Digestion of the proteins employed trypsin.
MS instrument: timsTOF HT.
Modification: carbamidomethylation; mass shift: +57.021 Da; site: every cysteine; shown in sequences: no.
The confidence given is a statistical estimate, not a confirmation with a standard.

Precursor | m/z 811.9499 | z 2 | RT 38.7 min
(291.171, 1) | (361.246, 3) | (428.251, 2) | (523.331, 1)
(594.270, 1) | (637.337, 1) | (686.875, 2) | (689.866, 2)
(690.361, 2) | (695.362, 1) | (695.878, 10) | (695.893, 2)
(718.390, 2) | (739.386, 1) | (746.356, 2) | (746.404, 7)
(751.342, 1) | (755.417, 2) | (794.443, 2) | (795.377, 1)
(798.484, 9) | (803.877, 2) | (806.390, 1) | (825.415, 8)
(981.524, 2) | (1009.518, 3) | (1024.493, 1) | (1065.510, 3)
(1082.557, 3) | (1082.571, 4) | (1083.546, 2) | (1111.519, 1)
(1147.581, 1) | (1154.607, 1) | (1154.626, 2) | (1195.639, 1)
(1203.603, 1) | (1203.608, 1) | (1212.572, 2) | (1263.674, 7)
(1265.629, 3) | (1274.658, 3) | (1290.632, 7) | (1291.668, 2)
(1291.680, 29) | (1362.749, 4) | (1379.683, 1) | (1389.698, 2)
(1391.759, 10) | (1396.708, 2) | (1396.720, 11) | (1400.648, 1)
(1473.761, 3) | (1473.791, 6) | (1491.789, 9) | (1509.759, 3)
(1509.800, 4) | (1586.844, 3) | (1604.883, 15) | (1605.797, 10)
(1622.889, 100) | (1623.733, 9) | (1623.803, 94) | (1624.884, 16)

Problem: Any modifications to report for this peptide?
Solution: None to report.

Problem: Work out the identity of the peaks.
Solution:
m/z 825.415: y8
m/z 981.524: y9 +R
m/z 1082.557: y10 +T
m/z 1195.639: y11 +I
m/z 1396.720: y13 +NS
m/z 1509.800: y14 +L
m/z 755.417: y14++
m/z 428.251: b4
m/z 798.484: b7 +ITR
m/z 1154.626: b11
m/z 1291.680: b12 +H
m/z 695.878: b13++ +V
m/z 1491.789: b14 +T
m/z 746.404: b14++
m/z 1265.629: y12-NH3
m/z 1379.683: y13-NH3
m/z 689.866: y13-H2O++
m/z 690.361: y13-NH3++
m/z 523.331: b5-H2O
m/z 1274.658: b12-NH3
m/z 637.337: b12-H2O++
m/z 686.875: b13-H2O++
m/z 1473.791: b14-H2O
m/z 1622.889: precursor

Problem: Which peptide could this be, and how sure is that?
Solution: LLNSITRPGSDHVTL (confidence 0.99)

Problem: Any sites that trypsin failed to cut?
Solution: Count: 0.

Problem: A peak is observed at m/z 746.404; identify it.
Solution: The peak at m/z 746.404 is the ion b14++, which here means the first 14 residues (LLNSITRPGSDHVT), charge 2+.